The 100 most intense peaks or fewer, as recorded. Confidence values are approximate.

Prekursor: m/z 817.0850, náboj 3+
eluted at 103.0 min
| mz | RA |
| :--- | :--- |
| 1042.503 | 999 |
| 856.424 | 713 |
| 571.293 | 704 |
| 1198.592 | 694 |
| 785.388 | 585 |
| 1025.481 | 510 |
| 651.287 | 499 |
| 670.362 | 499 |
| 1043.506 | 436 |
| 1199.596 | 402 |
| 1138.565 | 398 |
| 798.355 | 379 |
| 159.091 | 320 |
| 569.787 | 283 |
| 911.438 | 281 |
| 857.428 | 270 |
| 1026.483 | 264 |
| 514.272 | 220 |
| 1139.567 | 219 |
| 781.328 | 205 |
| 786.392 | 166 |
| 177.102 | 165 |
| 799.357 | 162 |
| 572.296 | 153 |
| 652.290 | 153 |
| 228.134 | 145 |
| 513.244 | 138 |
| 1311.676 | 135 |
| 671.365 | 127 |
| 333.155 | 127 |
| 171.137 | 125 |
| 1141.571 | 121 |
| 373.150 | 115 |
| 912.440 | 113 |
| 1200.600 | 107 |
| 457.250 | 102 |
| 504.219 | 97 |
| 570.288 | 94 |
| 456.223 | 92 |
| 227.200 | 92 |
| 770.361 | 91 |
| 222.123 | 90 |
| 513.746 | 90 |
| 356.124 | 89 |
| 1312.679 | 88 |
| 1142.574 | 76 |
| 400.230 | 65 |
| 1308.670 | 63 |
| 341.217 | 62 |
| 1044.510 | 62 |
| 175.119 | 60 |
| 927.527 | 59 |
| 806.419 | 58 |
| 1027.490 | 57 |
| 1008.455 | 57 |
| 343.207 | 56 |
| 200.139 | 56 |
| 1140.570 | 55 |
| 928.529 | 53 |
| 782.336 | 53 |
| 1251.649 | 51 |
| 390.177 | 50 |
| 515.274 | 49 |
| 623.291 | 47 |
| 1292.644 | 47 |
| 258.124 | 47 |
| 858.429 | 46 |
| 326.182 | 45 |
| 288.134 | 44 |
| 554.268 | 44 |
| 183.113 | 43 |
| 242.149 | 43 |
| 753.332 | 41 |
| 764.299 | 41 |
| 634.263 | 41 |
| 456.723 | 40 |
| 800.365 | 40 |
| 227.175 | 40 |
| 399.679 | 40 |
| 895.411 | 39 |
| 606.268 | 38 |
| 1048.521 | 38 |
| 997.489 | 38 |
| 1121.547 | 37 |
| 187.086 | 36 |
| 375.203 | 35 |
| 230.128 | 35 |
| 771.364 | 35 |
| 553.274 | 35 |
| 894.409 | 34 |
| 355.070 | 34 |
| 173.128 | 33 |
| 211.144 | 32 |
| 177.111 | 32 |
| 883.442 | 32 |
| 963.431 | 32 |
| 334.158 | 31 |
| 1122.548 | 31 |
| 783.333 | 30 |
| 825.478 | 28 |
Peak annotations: 175.119 y1+ +R, 343.207 y3+ +PA, 400.230 y4+ +G, 457.250 y5+ +G, 514.272 y6+ +G, 571.293 y7+ +G, 670.362 y8+ +V, 785.388 y9+ +D, 856.424 y10+ +A, 1042.503 y11+ +W, 1141.571 y12+ +V, 1198.592 y13+ +G, 1311.676 y14+ +L, 333.155 b2+ +[+57.0215]-FQ, 390.177 b3+ +G, 504.219 b4+ +N, 651.287 b5+ +F, 798.355 b6+ +F, 911.438 b7+ +I, 1025.481 b8+ +N, 1138.565 b9+ +L, 1251.649 b10+ +L, 1308.670 b11+ +G, 326.182 y3-NH3+, 554.268 y7-NH3+, 513.244 y11-NH3++, 373.150 b3-NH3+, 634.263 b5-NH3+, 781.328 b6-NH3+, 894.409 b7-NH3+, 1008.455 b8-NH3+, 1121.547 b9-NH3+, 177.102 a1+, 623.291 a5+, 770.361 a6+, 883.442 a7+, 997.489 a8+, 200.139 internal IN-CO, 227.175 internal LL, 228.134 internal IN, 230.128 internal WA-CO, 258.124 internal WA, 341.217 internal INL, 375.203 internal FIN, 159.091 imm(W), 334.158 b2+ isotope, 513.746 y11-NH3++ isotope, 515.274 y6+ isotope, 572.296 y7+ isotope, 652.290 b5+ isotope, 671.365 y8+ isotope, 771.364 a6+ isotope, 782.336 b6-NH3+ isotope, 783.333 b6-NH3+ 2nd isotope, 786.392 y9+ isotope, 799.357 b6+ isotope, 800.365 b6+ 2nd isotope, 857.428 y10+ isotope, 858.429 y10+ 2nd isotope, 912.440 b7+ isotope, 1026.483 b8+ isotope, 1027.490 b8+ 2nd isotope, 1043.506 y11+ isotope, 1044.510 y11+ 2nd isotope, 1122.548 b9-NH3+ isotope, 1139.567 b9+ isotope, 1140.570 b9+ 2nd isotope, 1142.574 y12+ isotope, 1199.596 y13+ isotope, 1200.600 y13+ 2nd isotope, 1312.679 y14+ isotope
Suggested sequence: [+57.0215]-FQGNFFINLLGVWADVGGGGPAR
Confidence in the match: 0.30
Measured neutral mass: 2448.233 Da

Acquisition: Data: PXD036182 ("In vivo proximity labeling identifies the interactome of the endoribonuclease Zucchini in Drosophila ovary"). Organism of origin: Drosophila melanogaster. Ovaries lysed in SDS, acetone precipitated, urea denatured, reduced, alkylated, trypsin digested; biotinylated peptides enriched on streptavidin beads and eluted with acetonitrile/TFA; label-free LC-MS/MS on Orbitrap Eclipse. Recorded for this sample: material: ovary; genotype: transgenic Zucchini-TurboID; treatment: bait: Zucchini-TurboID; extract: streptavidin-enriched biotinylated peptides. The protease used was trypsin. The instrument was Orbitrap Eclipse, and the fragmentation method was HCD.